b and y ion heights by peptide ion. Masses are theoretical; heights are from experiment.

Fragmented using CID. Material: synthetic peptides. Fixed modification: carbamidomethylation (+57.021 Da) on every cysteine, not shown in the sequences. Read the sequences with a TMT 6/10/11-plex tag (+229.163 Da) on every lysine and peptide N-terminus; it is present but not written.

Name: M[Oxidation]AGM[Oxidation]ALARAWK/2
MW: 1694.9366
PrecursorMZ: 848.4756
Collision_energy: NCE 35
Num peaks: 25
376.276 100 y1
377.206 37 b1
448.243 11 b2
522.829 16 y7++
532.283 21 b8++
562.355 42 y2
567.802 11 b9++
624.858 11 y9++
633.392 37 y3
652.300 5 b4
660.376 16 y10++
660.841 47 b10++
723.337 26 b5
789.493 63 y4
836.421 16 b6
860.530 47 y5
907.458 11 b7
973.614 26 y6
1044.652 21 y7
1063.559 21 b8
1134.596 21 b9
1191.687 5 y8
1248.708 32 y9
1319.745 68 y10
1320.675 74 b10

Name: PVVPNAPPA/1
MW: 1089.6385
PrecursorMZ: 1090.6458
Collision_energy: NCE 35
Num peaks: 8
426.291 18 b2
525.360 64 b3
566.293 8 y6
665.362 2 y7
736.456 18 b5
807.493 100 b6
904.545 6 b7
1001.598 4 b8

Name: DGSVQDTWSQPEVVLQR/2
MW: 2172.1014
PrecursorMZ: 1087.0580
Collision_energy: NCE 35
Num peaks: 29
345.197 6 b1
402.219 1 b2
416.262 2 y3
489.251 9 b3
515.330 3 y4
588.319 6 b4
614.398 7 y5
716.378 8 b5
743.441 1 y6
831.405 57 b6
840.494 30 y7
914.963 4 y16++
932.452 8 b7
968.552 6 y8
1055.584 100 y9
1118.532 7 b8
1205.564 5 b9
1241.664 10 y10
1333.622 19 b10
1342.711 43 y11
1457.738 9 y12
1559.718 4 b12
1585.797 5 y13
1658.786 3 b13
1684.865 2 y14
1757.854 4 b14
1828.919 9 y16
1870.938 1 b15
1998.997 2 b16

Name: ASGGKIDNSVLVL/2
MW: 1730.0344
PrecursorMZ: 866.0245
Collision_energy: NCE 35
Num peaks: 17
301.207 2 b1
388.239 1 b2
486.816 1 b6++
544.329 41 b7++
601.351 5 b8++
615.387 2 y9++
644.867 19 b9++
672.408 1 y11++
694.401 48 b10++
750.943 88 b11++
800.477 100 b12++
972.624 1 b6
1087.651 6 b7
1201.694 1 b8
1343.810 1 y11
1387.795 2 b10
1430.842 2 y12

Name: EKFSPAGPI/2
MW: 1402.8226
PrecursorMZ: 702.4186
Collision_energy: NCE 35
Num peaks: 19
229.155 13 y2
286.176 6 y3
357.213 1 y4
359.213 9 b1
454.266 19 y5
475.789 33 b4++
523.316 1 y8++
524.316 7 b5++
541.298 6 y6
559.834 100 b6++
588.345 73 b7++
636.871 42 b8++
688.366 6 y7
716.471 7 b2
863.539 14 b3
950.571 36 b4
1045.624 7 y8
1118.661 11 b6
1175.682 32 b7

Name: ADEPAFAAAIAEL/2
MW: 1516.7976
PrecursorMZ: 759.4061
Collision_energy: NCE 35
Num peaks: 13
332.182 9 y3
445.266 18 y4
516.303 9 y5
587.340 18 y6
642.330 9 b4
658.377 27 y7
713.367 36 b5
860.435 27 b6
931.472 27 b7
1002.509 55 b8
1073.547 100 b9
1186.631 45 b10
1257.668 18 b11

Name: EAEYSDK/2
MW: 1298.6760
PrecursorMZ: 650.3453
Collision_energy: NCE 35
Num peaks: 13
359.213 26 b1
371.203 2 y4++
376.276 87 y1
430.250 11 b2
491.303 8 y2
559.292 35 b3
578.335 14 y3
722.356 15 b4
741.398 27 y4
809.388 11 b5
870.441 14 y5
924.415 100 b6
941.478 34 y6